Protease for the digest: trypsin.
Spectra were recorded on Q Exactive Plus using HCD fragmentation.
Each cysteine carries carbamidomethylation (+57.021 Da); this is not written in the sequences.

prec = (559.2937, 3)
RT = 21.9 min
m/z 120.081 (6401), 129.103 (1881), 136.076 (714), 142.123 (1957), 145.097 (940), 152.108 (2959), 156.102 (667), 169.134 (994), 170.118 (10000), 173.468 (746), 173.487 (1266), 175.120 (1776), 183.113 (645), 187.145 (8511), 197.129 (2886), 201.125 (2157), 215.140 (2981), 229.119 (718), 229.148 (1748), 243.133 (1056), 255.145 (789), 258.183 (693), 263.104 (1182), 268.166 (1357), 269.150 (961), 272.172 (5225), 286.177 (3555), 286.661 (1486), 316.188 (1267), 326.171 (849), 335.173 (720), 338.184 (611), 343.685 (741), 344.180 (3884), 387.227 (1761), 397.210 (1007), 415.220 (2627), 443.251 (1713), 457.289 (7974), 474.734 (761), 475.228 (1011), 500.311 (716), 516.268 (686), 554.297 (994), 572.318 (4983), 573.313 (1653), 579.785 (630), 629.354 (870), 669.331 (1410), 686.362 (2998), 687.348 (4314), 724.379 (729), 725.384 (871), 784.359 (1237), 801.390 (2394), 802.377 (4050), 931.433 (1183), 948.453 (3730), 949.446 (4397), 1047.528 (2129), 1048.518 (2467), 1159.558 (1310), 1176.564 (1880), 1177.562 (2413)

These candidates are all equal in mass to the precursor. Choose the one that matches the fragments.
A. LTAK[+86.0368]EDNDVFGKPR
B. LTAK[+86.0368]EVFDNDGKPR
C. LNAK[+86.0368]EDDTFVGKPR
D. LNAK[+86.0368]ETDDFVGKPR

B. Matches among the b and y ions: 10 for A, 17 for B, 4 for C and 4 for D.

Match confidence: 0.90
Fragment assignments:
mz,ion
175.120,y1
272.172,y2
457.289,y4
229.148,y4++
572.318,y5
286.661,y5++
686.362,y6
343.685,y6++
801.390,y7
948.453,y8
474.734,y8++
1047.528,y9
1176.564,y10
215.140,b2
286.177,b3
500.311,b4
629.354,b5
255.145,y2-NH3
669.331,y6-NH3
335.173,y6-NH3++
784.359,y7-NH3
931.433,y8-NH3
579.785,y10-H2O++
687.348,y11-NH3++
197.129,b2-H2O
268.166,b3-H2O
187.145,a2
258.183,a3
201.125,internal-EV-CO
229.119,internal-EV
263.104,internal-FD
316.188,internal-K[+86.0368]E-CO
326.171,internal-K[+86.0368]E-H2O
344.180,internal-K[+86.0368]E
387.227,internal-TAK[+86.0368]
397.210,internal-AK[+86.0368]E-H2O
415.220,internal-AK[+86.0368]E
443.251,internal-K[+86.0368]EV
516.268,internal-TAK[+86.0368]E
120.081,Imm-F
1177.562,y10 iso1